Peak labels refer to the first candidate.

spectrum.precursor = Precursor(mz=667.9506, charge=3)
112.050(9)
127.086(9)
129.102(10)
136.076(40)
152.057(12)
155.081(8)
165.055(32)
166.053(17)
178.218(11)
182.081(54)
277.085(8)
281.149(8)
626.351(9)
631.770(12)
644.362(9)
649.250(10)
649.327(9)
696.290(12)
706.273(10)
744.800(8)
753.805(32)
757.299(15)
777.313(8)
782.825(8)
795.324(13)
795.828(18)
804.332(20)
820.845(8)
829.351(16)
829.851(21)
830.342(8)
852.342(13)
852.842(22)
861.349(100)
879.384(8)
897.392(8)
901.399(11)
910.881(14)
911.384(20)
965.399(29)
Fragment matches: b15^2 = 861.349; y1 = 182.081; imm Y = 136.076; b13^2 = 753.805; b8 = 965.399; b15-NH3^2 = 852.842; b16^2 M+1 = 911.384; b14^2 = 804.332; b14-H2O^2 M+1 = 795.828; b16^2 = 910.881; b14-H2O^2 = 795.324; b11^2 = 631.770; b12^2 = 696.290; b8-CH4SO = 901.399; y2 = 281.149; b13-H2O^2 = 744.800
Call: SDSERKM[Oxidation]DPAEEDTNVY
Posterior probability: 90%
Not ruled out: n/a
Mods: oxidation on M7; Monoisotopic mass: 2000.8269 Da; Mass error: +1.5 ppm; Backbone bonds with an ion: 7 of 16; Order taken from the database: S1-D8, P9-E11

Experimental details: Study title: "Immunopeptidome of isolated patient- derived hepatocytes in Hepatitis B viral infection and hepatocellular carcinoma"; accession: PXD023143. The biological source of the sample is Homo sapiens. These are peptides measured without any protease digest. Run on Orbitrap Fusion Lumos, fragmented with HCD.